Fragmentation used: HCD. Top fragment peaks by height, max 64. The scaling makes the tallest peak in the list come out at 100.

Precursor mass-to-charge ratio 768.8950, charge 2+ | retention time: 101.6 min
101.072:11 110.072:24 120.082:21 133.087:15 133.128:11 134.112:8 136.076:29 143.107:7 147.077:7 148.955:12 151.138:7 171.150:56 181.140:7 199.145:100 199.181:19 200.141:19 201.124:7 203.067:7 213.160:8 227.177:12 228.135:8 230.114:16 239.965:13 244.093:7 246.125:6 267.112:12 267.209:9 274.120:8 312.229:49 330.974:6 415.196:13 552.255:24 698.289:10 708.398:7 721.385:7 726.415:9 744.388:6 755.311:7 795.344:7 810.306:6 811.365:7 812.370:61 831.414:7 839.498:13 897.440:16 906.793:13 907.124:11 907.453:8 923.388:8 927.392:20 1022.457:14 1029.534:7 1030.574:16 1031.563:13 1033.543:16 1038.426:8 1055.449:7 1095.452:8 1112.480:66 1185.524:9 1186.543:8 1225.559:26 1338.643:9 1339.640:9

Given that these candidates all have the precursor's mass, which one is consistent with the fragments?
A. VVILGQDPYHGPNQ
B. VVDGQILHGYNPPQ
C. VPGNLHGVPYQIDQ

A

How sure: high, 99%
What each peak is: 101.072 immonium Q | 110.072 immonium H | 136.076 immonium Y | 147.077 y1 | 171.150 a2 | 199.145 b2 | 199.181 internal IL-CO | 213.160 internal VI | 227.177 internal IL | 244.093 y2-NH3 | 312.229 b3 | 415.196 y4 | 552.255 y5 | 698.289 y6-NH3 | 708.398 b7-NH3 | 795.344 y7-NH3 | 812.370 y7 | 927.392 y8 | 1038.426 y9-NH3 | 1055.449 y9 | 1095.452 y10-NH3 | 1112.480 y10 | 1225.559 y11 | 1338.643 y12 | 1339.640 y12 iso1